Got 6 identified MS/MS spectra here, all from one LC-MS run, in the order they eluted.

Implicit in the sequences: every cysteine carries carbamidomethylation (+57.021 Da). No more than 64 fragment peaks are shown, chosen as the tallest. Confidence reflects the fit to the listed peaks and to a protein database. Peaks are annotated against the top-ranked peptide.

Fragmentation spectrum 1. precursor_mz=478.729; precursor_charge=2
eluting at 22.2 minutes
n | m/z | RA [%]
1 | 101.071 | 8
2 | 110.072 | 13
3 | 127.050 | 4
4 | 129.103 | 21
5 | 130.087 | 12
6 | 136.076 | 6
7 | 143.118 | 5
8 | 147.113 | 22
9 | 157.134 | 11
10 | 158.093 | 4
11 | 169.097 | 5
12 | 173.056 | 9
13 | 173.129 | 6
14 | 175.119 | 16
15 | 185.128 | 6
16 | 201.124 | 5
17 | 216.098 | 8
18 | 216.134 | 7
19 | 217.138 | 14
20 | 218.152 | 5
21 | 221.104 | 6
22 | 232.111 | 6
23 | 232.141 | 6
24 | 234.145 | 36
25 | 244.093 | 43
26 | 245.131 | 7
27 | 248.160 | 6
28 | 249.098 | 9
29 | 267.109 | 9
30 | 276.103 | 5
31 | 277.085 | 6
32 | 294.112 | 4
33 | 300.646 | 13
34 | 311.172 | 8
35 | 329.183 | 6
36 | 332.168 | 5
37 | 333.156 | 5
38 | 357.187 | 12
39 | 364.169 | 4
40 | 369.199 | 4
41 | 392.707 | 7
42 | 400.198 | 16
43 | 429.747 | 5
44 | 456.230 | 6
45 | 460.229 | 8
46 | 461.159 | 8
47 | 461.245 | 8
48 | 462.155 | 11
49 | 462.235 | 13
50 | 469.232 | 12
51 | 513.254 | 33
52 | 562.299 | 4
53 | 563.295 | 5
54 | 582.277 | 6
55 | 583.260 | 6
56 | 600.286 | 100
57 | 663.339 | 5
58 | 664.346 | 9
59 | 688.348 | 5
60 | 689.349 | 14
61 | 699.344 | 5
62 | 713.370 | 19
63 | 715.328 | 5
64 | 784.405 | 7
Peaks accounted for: [(175.119, "y(1) +R"), (232.141, "y(2) +G"), (369.199, "y(3) +H"), (456.230, "y(4) +S"), (513.254, "y(5) +G"), (600.286, "y(6) +S"), (300.646, "y(6)^2"), (713.370, "y(7) +L"), (357.187, "y(7)^2"), (784.405, "y(8) +A"), (392.707, "y(8)^2"), (173.056, "b(2) +GD"), (244.093, "b(3) +A"), (158.093, "y(1)-17"), (582.277, "y(6)-18"), (583.260, "y(6)-17"), (216.098, "a(3)"), (157.134, "AL-28 internal"), (173.129, "LS-28 internal"), (185.128, "AL internal"), (201.124, "LS internal"), (329.183, "ALSG internal"), (110.072, "immonium H")]
Matches:
  GDALSGSHGR - 99%
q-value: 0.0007; Protein's organism: Gallus gallus; Observed mass: 955.443 Da

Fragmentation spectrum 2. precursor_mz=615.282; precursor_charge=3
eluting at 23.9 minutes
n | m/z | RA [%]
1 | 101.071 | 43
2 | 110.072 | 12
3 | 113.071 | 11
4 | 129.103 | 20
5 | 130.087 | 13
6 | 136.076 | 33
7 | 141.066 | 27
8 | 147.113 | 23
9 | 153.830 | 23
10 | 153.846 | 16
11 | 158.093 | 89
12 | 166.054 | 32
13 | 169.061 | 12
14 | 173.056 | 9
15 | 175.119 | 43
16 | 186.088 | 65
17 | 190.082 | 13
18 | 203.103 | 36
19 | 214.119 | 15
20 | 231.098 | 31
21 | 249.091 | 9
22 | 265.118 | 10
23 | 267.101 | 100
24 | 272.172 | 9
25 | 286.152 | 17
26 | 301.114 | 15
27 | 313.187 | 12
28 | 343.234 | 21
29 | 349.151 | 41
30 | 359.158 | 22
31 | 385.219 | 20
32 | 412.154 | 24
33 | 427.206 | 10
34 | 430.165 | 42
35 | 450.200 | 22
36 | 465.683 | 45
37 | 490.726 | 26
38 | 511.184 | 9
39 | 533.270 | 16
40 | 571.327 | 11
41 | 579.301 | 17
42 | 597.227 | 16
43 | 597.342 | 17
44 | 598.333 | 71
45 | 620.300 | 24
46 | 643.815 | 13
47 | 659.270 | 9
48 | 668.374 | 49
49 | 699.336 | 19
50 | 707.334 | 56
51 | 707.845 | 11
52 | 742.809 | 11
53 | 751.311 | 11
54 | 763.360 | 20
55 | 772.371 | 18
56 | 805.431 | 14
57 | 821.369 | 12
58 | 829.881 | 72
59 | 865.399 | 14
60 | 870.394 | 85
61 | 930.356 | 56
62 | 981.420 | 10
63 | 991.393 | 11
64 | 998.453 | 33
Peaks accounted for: [(147.113, "y(1) +K"), (343.234, "y(3) +PV"), (571.327, "y(5) +NN"), (668.374, "y(6) +P"), (805.431, "y(7) +H"), (579.301, "y(10)^2 +SHQ"), (643.815, "y(11)^2 +E"), (707.845, "y(12)^2 +Q"), (772.371, "y(13)^2 +E"), (829.881, "y(14)^2 +D"), (865.399, "y(15)^2 +A"), (186.088, "b(2) +NA"), (301.114, "b(3) +D"), (751.311, "b(13)^2"), (129.103, "y(1)-18"), (130.087, "y(1)-17"), (699.336, "y(12)-17^2"), (763.360, "y(13)-18^2"), (821.369, "y(14)-17^2"), (169.061, "b(2)-17"), (158.093, "a(2)"), (101.071, "immonium Q"), (110.072, "immonium H")]
Matches:
  NADEQESHQHPNNPVK - 99%
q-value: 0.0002; Protein's organism: Gallus gallus; Observed mass: 1842.824 Da

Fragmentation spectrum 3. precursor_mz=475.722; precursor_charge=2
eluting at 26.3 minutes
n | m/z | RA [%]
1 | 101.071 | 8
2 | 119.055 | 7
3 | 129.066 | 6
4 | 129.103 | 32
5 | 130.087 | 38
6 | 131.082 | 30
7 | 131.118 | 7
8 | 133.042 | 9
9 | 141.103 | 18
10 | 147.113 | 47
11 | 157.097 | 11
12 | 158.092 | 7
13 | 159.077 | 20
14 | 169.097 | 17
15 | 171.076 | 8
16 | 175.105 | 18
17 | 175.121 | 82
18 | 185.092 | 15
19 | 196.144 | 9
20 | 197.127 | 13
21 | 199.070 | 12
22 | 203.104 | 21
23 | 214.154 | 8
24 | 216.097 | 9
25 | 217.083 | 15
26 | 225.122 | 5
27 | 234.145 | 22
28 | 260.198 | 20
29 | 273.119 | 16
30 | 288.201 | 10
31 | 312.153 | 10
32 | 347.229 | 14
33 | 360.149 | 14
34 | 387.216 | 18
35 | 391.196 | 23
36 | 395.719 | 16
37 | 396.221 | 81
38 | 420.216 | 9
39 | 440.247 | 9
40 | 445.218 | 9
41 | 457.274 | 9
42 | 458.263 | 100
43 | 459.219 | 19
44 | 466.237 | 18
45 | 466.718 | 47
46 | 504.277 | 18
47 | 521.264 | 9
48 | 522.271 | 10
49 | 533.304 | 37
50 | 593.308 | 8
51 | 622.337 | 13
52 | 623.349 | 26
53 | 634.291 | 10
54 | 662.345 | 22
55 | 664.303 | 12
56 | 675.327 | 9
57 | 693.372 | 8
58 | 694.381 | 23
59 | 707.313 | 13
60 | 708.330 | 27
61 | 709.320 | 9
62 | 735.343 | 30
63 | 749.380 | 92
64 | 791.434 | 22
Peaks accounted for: [(175.121, "y(1) +R"), (391.196, "y(3) +SE"), (504.277, "y(4) +L"), (664.303, "y(5) +C"), (735.343, "y(6) +A"), (216.097, "b(2) +QS"), (158.092, "y(1)-17"), (199.070, "b(2)-17"), (101.071, "a(1)"), (466.718, "precursor-18^2"), (133.042, "immonium C(cam)")]
Matches:
  QSACLSER - 99%
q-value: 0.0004; Protein's organism: Gallus gallus; Observed mass: 949.429 Da

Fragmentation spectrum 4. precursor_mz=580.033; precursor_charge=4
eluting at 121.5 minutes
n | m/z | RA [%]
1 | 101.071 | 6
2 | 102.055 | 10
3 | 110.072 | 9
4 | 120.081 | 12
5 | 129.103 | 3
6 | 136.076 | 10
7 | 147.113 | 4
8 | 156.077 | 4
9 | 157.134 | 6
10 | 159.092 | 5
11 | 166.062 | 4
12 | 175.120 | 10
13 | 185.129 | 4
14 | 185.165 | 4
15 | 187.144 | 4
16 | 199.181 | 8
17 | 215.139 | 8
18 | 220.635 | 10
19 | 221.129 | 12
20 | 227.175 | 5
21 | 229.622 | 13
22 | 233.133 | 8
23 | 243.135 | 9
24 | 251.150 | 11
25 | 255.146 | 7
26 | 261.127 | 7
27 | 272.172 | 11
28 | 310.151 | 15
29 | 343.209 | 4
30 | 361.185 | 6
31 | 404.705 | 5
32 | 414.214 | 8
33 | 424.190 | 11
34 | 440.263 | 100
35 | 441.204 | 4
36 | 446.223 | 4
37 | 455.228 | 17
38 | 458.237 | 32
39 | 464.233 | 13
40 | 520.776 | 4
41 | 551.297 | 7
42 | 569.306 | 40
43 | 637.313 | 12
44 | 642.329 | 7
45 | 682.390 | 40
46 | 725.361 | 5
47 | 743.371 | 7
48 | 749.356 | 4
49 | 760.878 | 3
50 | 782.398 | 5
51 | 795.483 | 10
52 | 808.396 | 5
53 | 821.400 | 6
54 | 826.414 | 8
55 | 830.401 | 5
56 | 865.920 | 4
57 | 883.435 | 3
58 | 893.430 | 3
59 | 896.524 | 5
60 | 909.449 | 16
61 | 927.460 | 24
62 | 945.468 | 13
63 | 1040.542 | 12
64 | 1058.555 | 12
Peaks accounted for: [(175.120, "y(1) +R"), (361.185, "y(3) +GE"), (458.237, "y(4) +P"), (229.622, "y(4)^2"), (749.356, "y(21)^3"), (830.401, "b(16)^2"), (865.920, "b(17)^2 +A"), (821.400, "b(16)-18^2"), (101.071, "immonium Q"), (102.055, "immonium E"), (110.072, "immonium H"), (159.092, "immonium W")]
Matches:
  AAWEHLLDQHLGGSSGAEPGER - 90%
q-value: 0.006; Protein's organism: Gallus gallus; Observed mass: 2316.103 Da
Likely also present: IHYLDTTTLIEPAPR [z=3] - b(2) 251.150, y(2) 272.172, y(3) 343.209, b(3) 414.214, y(4) 440.263, y(5) 569.306, b(5) 642.329, y(6) 682.390, b(6) 743.371, y(8) 896.524, b(8) 945.468, b(9) 1058.555

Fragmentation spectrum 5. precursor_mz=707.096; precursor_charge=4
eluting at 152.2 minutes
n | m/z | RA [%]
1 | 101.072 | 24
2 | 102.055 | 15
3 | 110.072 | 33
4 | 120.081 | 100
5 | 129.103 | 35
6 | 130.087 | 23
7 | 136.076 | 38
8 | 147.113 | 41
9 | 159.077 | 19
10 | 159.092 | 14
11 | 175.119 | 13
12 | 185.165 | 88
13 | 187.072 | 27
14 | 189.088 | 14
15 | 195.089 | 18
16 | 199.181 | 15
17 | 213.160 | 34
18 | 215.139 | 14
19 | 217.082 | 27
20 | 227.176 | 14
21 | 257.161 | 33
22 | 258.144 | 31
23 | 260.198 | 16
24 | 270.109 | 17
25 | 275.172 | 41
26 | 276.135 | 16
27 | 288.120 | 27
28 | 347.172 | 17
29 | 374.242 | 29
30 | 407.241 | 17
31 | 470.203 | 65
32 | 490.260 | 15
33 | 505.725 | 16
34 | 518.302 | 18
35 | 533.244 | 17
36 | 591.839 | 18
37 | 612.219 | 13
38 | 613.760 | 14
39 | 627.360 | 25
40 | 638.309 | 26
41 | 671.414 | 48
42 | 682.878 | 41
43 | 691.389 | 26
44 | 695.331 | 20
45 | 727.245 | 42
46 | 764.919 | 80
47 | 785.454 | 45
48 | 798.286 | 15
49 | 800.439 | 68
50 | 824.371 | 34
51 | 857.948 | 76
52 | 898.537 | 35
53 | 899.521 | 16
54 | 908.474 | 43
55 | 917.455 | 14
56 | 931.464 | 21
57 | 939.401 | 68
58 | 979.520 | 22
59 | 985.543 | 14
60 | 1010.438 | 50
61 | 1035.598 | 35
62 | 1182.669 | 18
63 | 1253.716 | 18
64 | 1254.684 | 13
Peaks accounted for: [(147.113, "y(1) +K"), (275.172, "y(2) +Q"), (374.242, "y(3) +V"), (671.414, "y(6) +PSL"), (785.454, "y(7) +N"), (898.537, "y(8) +I"), (1035.598, "y(9) +H"), (518.302, "y(9)^2"), (1182.669, "y(10) +F"), (591.839, "y(10)^2"), (1253.716, "y(11) +A"), (627.360, "y(11)^2"), (691.389, "y(12)^2 +Q"), (764.919, "y(13)^2 +F"), (800.439, "y(14)^2 +A"), (857.948, "y(15)^2 +D"), (908.474, "y(16)^2 +T"), (213.160, "b(2) +VI"), (407.241, "b(4) +GH"), (638.309, "b(6) +CA"), (695.331, "b(7) +G"), (824.371, "b(8) +E"), (939.401, "b(9) +D"), (470.203, "b(9)^2"), (1010.438, "b(10) +A"), (505.725, "b(10)^2"), (613.760, "b(12)^2 +TD"), (129.103, "y(1)-18"), (130.087, "y(1)-17"), (257.161, "y(2)-18"), (258.144, "y(2)-17"), (682.878, "y(12)-17^2"), (185.165, "a(2)"), (159.077, "GE-28 internal"), (187.072, "GE internal"), (189.088, "TD-28 internal"), (195.089, "GH internal"), (217.082, "TD internal"), (270.109, "DAT-18 internal"), (276.135, "FQ internal"), (288.120, "DAT internal"), (347.172, "AFQ internal"), (101.072, "immonium Q"), (102.055, "immonium E"), (110.072, "immonium H"), (120.081, "immonium F")]
Matches:
  VIGHCAGEDATDAFQAFHINPSLVQK - 99%
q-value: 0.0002; Protein's organism: Gallus gallus; Observed mass: 2824.355 Da

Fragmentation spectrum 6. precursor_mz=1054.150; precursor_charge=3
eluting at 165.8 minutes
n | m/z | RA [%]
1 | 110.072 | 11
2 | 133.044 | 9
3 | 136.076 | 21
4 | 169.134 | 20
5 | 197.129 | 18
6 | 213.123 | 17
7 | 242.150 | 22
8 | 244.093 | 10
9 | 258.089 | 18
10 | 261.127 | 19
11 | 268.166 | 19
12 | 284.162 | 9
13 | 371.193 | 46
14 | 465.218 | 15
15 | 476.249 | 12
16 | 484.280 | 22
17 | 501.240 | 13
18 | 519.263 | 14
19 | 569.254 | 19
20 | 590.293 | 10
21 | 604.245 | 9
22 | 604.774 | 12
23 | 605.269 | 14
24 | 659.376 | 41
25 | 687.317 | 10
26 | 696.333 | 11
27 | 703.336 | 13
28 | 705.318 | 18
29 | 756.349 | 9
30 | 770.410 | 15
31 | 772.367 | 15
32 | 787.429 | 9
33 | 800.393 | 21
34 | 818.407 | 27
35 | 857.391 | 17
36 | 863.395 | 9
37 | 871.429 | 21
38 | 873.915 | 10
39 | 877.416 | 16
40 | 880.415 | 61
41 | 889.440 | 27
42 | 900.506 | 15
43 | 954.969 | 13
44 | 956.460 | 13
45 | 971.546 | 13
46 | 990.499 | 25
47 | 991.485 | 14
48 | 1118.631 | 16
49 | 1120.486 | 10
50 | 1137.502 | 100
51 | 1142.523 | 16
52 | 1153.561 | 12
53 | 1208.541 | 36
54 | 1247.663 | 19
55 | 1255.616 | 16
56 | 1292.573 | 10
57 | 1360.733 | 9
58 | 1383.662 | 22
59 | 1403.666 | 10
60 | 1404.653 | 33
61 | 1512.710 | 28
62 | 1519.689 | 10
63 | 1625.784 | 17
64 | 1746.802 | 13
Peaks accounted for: [(476.249, "y(4)"), (696.333, "y(6) +GY"), (880.415, "y(8) +PS"), (1137.502, "y(10) +PC"), (569.254, "y(10)^2"), (1208.541, "y(11) +A"), (604.774, "y(11)^2"), (1404.653, "y(13) +PV"), (1519.689, "y(14) +D"), (1142.523, "y(20)^2"), (465.218, "b(4)"), (877.416, "b(8)"), (990.499, "b(9) +L"), (1153.561, "b(10) +Y"), (863.395, "y(8)-17"), (1120.486, "y(10)-17"), (268.166, "PVA internal"), (133.044, "immonium C(cam)"), (136.076, "immonium Y")]
Matches:
  FIGM[Oxidation]PDTVLYCSLQDPVAPCPSGYNTNK - 90%
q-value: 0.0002; Protein's organism: Gallus gallus; Observed mass: 3159.428 Da

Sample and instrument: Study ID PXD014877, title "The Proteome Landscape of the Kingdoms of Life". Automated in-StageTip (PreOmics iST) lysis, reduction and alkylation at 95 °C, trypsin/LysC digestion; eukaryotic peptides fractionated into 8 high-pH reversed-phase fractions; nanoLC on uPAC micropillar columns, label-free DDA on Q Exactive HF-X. The sample: organism: Gallus gallus; fraction: high-pH fraction 7. Peptides were generated by digestion with trypsin. The spectra were recorded with HCD fragmentation.